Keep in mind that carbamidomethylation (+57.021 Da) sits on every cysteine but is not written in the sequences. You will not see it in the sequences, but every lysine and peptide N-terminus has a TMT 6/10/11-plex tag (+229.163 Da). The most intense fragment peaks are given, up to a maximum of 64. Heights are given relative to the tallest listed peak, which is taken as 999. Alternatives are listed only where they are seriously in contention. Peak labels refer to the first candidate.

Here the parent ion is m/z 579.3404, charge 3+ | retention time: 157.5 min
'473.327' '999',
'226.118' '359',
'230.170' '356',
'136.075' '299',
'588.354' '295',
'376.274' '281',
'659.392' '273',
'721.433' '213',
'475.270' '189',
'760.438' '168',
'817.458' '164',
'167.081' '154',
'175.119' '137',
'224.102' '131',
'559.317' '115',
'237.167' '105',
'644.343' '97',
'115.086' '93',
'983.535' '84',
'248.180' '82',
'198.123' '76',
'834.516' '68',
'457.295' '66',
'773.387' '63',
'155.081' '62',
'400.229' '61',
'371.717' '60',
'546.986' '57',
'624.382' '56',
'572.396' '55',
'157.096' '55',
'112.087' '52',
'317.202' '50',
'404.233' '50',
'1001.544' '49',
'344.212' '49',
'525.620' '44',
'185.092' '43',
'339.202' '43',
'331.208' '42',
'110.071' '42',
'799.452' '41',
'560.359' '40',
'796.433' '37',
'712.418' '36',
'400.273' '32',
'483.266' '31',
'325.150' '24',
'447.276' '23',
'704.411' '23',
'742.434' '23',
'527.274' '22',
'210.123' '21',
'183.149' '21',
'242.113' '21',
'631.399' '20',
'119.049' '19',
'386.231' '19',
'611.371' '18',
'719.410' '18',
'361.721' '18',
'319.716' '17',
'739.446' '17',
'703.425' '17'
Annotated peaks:
immonium Y	136.075
internal-GP	155.081
internal-PS-CO	157.096
internal-PS-H2O	167.081
internal-PS	185.092
internal-GPS-H2O	224.102
whole tag	230.170
y2^2	237.167
internal-GPS	242.113
b1	317.202
y1	376.274
b2	404.233
a3	447.276
y2	473.327
b3	475.270
a4	560.359
y3	572.396
b4	588.354
a5	631.399
b5	659.392
b6-H2O	742.434
b6	760.438
b7-H2O	799.452
b7	817.458
b9-H2O	983.535
b9	1001.544
Rank 1: SSALATGPSYVPK (0.99)
Modifications: only the fixed ones; Chemical formula: C73[13C]8H132N16[15N]2O23; Theoretical neutral mass: 1734.9922 Da; Mass error: +4.1 ppm; Stretches of unproven order: P8-S9

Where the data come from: Taxonomy: Chlamydomonas reinhardtii. Recorded for this sample: method: TMT 6-plex, Q Exactive Plus. Proteolysis was carried out with trypsin. Ions fragmented via HCD.